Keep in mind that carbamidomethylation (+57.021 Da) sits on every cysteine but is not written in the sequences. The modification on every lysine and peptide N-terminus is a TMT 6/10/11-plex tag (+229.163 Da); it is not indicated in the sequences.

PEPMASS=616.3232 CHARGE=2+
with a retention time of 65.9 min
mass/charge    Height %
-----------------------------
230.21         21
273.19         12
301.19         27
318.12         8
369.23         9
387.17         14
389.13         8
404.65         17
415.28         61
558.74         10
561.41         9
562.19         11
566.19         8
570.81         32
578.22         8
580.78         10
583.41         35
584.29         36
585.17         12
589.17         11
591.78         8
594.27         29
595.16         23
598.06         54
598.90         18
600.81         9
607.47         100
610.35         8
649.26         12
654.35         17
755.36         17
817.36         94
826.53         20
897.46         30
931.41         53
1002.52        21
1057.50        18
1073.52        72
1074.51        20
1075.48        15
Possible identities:
  ANPAATAACR [0.99]
Chemical formula: C47[13C]4H87N16[15N]O16S | Calculated mass: 1230.6342 Da | Matched intensity: 53% | Cleavages seen: 8 of 9 | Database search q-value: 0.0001 | Protein: N-acyl-aromatic-L-amino acid amidohydrolase (carboxylate-forming) (Acy3, Q5M876) | Location: 53-62 | Specificity: one end was not made by the enzyme | Order not fixed by the main ion series: P3-A4
Explained peaks: 273.19 a(1); 301.19 b(1); 318.12 y(2)-NH3; 387.17 a(2); 389.13 y(3)-NH3; 415.28 b(2); 578.22 y(5); 583.41 b(4); 607.47 parent-H2O++; 649.26 y(6); 654.35 b(5); 755.36 b(6); 817.36 y(8); 826.53 b(7); 897.46 b(8); 931.41 y(9); 1057.50 b(9)

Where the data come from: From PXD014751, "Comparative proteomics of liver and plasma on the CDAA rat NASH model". Taxonomy: Rattus norvegicus. Recorded for this sample: strain: Han Wistar (RjHan:WI); time: 12 weeks on diet; diet: CDAA and CSAA animals mixed in one TMT plex. Proteins were subjected to digestion with trypsin. Spectra from Orbitrap Fusion Lumos, fragmentation method CID. MS2 resolution: low (0.5 m/z tolerance).